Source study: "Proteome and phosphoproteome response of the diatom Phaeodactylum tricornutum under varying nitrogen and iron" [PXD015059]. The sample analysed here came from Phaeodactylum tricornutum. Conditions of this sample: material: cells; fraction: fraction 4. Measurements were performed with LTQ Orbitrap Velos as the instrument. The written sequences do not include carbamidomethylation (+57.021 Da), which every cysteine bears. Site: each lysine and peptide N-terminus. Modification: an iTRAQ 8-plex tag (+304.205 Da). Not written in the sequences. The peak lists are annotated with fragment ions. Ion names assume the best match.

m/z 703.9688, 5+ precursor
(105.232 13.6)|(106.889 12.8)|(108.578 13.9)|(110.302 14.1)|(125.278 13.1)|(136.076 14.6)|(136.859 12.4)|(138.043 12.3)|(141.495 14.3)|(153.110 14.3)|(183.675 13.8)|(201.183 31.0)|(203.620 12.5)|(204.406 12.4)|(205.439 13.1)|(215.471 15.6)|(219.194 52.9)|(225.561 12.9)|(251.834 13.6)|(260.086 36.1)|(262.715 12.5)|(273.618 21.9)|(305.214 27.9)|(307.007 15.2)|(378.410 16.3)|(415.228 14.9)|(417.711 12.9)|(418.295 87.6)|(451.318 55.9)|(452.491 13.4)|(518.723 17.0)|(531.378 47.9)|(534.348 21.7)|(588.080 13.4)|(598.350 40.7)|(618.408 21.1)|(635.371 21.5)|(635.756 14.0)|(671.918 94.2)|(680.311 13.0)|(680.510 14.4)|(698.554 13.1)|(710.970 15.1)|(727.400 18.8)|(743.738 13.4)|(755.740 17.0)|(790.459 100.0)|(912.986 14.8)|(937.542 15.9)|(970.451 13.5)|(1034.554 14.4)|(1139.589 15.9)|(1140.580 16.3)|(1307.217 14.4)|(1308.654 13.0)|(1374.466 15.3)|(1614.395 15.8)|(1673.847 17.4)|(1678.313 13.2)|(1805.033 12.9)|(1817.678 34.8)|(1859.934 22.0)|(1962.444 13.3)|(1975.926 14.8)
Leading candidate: no peptide assigned
Observed mass: 3514.808 Da